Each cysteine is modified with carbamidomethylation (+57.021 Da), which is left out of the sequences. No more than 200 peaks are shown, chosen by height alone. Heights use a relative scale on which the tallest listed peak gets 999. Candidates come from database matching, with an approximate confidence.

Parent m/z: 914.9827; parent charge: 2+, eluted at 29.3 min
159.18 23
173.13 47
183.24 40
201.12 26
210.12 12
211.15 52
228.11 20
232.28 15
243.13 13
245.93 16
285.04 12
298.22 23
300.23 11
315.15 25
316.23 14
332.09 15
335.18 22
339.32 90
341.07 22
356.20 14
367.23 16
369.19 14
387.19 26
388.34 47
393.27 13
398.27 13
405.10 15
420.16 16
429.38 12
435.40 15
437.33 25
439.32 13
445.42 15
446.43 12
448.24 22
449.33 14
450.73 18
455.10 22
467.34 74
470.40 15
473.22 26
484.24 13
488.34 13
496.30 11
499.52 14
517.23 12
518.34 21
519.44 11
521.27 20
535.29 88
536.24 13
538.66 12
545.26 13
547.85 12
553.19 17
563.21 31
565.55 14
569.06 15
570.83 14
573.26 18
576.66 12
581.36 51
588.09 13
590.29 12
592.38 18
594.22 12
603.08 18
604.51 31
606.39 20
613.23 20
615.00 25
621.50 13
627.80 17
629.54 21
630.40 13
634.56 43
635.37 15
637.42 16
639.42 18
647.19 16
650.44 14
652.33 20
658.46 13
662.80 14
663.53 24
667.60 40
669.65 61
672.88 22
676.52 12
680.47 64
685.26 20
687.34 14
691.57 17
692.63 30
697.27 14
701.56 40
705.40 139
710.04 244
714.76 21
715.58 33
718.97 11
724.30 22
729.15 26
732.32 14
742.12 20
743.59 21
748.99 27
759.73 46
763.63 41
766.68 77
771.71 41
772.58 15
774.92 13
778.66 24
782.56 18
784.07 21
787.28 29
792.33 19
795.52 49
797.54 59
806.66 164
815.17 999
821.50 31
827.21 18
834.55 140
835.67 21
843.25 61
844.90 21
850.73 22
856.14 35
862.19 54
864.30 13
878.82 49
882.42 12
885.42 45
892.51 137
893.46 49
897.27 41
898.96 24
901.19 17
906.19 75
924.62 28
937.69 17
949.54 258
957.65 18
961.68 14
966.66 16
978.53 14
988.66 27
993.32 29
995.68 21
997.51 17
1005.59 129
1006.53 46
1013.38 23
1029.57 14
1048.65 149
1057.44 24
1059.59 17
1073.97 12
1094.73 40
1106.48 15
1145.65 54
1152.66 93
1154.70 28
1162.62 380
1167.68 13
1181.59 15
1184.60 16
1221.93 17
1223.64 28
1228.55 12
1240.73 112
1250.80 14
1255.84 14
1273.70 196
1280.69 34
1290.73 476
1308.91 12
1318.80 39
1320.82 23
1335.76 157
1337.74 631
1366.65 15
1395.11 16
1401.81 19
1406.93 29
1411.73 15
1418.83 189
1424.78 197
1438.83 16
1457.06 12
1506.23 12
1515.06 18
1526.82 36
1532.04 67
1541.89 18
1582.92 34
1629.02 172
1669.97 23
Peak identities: 815.17 y14^2, 1290.73 y11, 1162.62 y10, 949.54 y8, 710.04 y12^2, 1273.70 y11-NH3, 1418.83 y12, 1629.02 y14, 1048.65 y9, 834.55 y7, 705.40 y6, 535.29 y4, 1532.04 y13, 1145.65 y10-NH3, 634.56 y5, 763.63 b7-H2O, 667.60 b6, 183.24 b2-H2O, 298.22 b3, 335.18 y2, 448.24 y3, 518.34 y4-NH3, 835.67 y7 iso1, 995.68 b9, 635.37 y5 iso1, 536.24 y4 iso1
Best hit: TVPLKQNVDEAVSLCR
How sure: near certain, 99%
Mods: only the fixed ones
Precursor error: -0.2 ppm
Intensity explained: 41%
Backbone bonds with an ion: 13 of 15
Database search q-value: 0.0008
Order not fixed by the main ion series: T1-V2, C15-R16

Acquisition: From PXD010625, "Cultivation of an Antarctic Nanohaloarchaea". Protease: trypsin. Tandem mass spectra were obtained on Orbitrap Fusion Lumos. Fragment m/z values are accurate only to about 0.5.